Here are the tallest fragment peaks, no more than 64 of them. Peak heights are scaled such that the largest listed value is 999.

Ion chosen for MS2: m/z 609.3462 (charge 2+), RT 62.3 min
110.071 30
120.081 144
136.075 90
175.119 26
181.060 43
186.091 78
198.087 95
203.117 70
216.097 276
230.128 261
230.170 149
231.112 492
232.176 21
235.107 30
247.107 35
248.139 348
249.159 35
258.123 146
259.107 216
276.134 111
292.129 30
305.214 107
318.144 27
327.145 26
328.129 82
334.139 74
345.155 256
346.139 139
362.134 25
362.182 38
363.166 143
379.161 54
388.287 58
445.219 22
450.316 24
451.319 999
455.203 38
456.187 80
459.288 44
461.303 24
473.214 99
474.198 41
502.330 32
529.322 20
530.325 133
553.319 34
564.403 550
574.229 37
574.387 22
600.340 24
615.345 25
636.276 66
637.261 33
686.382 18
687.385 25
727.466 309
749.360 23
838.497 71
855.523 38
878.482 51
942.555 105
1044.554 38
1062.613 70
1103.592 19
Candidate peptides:
* QFSQYIK[TMTpro] (prob. 0.99)
Calculated monoisotopic mass: 1216.6777 Da
Error: +0.2 ppm
Intensity explained: 66%
Bonds covered: 5 of 6
Taxon: Mus musculus
Measured neutral mass: 1216.678 Da
Order not shown by the fragments: Q1-F2
Fragment assignments: y1 451.319, y2 564.403, a2 248.139, y3 727.466, int(SQ) 216.097, b3-H2O 345.155, b2-NH3 259.107, b2-H2O 258.123, immonium F 120.081, b3 363.166, b3-NH3 346.139, b2 276.134, whole tag 305.214, y5 942.555, b4-H2O 473.214, int(SQ-H2O) 198.087, immonium Y 136.075, y4-NH3 838.497, b5-H2O 636.276, int(SQY) 379.161, b4-NH3 474.198, y4 855.523, b5-NH3 637.261, int(QY) 292.129, int(FS) 235.107, precursor-H2O++ 600.340, b6-H2O 749.360

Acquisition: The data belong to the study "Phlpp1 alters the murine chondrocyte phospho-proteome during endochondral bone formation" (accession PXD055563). Taxon: Mus musculus. Recorded for this sample: material: chondrocytes; extract: total protein (unenriched); fraction: 01. For digestion, trypsin was used. Mass spectrometer used: Orbitrap Fusion Lumos.